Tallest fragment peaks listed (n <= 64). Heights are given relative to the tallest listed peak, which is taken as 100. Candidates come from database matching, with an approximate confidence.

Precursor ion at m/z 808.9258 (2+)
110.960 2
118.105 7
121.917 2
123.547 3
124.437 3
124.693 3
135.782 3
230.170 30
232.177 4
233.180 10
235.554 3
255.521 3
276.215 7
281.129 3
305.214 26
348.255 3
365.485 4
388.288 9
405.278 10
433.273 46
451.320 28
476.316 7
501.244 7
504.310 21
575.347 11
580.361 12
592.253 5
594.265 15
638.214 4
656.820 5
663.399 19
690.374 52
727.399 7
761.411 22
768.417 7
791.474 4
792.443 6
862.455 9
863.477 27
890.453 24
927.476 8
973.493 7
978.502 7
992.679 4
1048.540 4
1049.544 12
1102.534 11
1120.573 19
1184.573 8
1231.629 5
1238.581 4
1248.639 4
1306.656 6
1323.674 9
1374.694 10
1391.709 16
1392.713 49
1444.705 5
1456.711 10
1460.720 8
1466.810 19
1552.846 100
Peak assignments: y1 +K(tmtpro) at 451.320 | y2 +E at 580.361 | y3 +M(ox) at 727.399 | y5 +AE at 927.476 | y8 +AAD at 1184.573 | b1 +(tmtpro)-Q at 433.273 | b2 +A at 504.310 | b3 +A at 575.347 | b4 +D at 690.374 | b5 +A at 761.411 | b6 +E at 890.453 | y3-CH4SO at 663.399 | y4-CH4SO at 792.443 | y5-CH4SO at 863.477 | y6-CH4SO at 978.502 | y7-CH4SO at 1049.544 | y8-CH4SO at 1120.573 | b7-CH4SO at 973.493 | b8-CH4SO at 1102.534 | a1 at 405.278 | a2 at 476.316 | a6 at 862.455 | whole tag at 305.214
Likeliest peptide: (tmtpro)-QAADAEM(ox)EK(tmtpro) (confident)
Modifications: a TMTpro tag on the N-terminus, oxidation on M7 and a TMTpro tag on K9
Chemical formula: C55[13C]14H115N13[15N]4O24S
Theoretical neutral mass: 1615.8373 Da
Precursor mass error: -0.1 ppm
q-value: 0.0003
Protein: Plectin (Plec, Q9QXS1)
Location: 2306-2314
Measured neutral mass: 1615.837 Da
Order not shown by the fragments: none

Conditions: Biological source: Mus musculus. Proteomic atlas of aging across eight mouse tissues (aorta, brain, heart, kidney, liver, lung, gastrocnemius muscle, abdominal skin) from male mice aged 6, 15, 24 and 30 months, with 4 biological replicates per age. Whole-tissue lysates and, for five tissues, a low-soluble protein-enriched fraction were analysed with TMT16plex labelling, so each multiplexed run combines all ages. Digestion enzyme: trypsin. MS instrument: Orbitrap Fusion Lumos.